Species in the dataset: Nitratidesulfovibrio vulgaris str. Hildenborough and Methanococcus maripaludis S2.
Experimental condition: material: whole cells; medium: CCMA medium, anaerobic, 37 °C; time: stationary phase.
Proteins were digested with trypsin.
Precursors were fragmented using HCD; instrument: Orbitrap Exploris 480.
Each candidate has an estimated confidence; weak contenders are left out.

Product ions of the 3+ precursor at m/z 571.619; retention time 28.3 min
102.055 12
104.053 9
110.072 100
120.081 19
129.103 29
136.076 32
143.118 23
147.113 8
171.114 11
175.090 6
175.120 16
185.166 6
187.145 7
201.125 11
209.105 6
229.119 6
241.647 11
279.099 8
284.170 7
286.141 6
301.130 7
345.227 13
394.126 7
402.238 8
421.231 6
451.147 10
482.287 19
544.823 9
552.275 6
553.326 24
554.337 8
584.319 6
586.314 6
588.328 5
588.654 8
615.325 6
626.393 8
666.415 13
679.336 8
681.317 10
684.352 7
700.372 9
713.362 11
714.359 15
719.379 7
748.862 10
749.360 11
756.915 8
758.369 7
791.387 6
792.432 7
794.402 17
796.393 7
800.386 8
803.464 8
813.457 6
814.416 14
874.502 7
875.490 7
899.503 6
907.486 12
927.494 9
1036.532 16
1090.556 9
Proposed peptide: LGDYDIEILEMHHK (confidence 0.99)
Modified residues: none; Chemical formula: C76H117N19O24S; Matched intensity: 47%; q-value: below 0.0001; Order not shown by the fragments: Y4-I6
Ions assigned:
102.055 12 imm E
104.053 9 imm M
110.072 100 imm H
120.081 19 unassigned
129.103 29 y1-H2O
136.076 32 imm Y
143.118 23 a2
147.113 8 y1
171.114 11 b2
175.090 6 unassigned
175.120 16 unassigned
185.166 6 unassigned
187.145 7 unassigned
201.125 11 unassigned
209.105 6 unassigned
229.119 6 unassigned
241.647 11 unassigned
279.099 8 unassigned
284.170 7 y2
286.141 6 b3
301.130 7 unassigned
345.227 13 unassigned
394.126 7 int(DYD)
402.238 8 unassigned
421.231 6 y3
451.147 10 int(GDYD)
482.287 19 unassigned
544.823 9 unassigned
552.275 6 y4
553.326 24 unassigned
554.337 8 unassigned
584.319 6 unassigned
586.314 6 unassigned
588.328 5 unassigned
588.654 8 unassigned
615.325 6 unassigned
626.393 8 unassigned
666.415 13 unassigned
679.336 8 unassigned
681.317 10 y5
684.352 7 unassigned
700.372 9 unassigned
713.362 11 unassigned
714.359 15 y11^2
719.379 7 unassigned
748.862 10 unassigned
749.360 11 unassigned
756.915 8 unassigned
758.369 7 unassigned
791.387 6 y13-H2O^2
792.432 7 unassigned
794.402 17 y6
796.393 7 unassigned
800.386 8 y13^2
803.464 8 unassigned
813.457 6 unassigned
814.416 14 unassigned
874.502 7 unassigned
875.490 7 unassigned
899.503 6 unassigned
907.486 12 y7
927.494 9 unassigned
1036.532 16 y8
1090.556 9 unassigned
Probably mixed in: IDRAGAETLYHEASLHTLAHLAHAVR (5+, m/z 571.31): y1 = 175.120, b2 = 229.119, y3 = 345.227, y4 = 482.287, y5 = 553.326, b6 = 584.319, b7 = 713.362, y7 = 803.464, y8 = 874.502, b9 = 927.494, b10 = 1090.556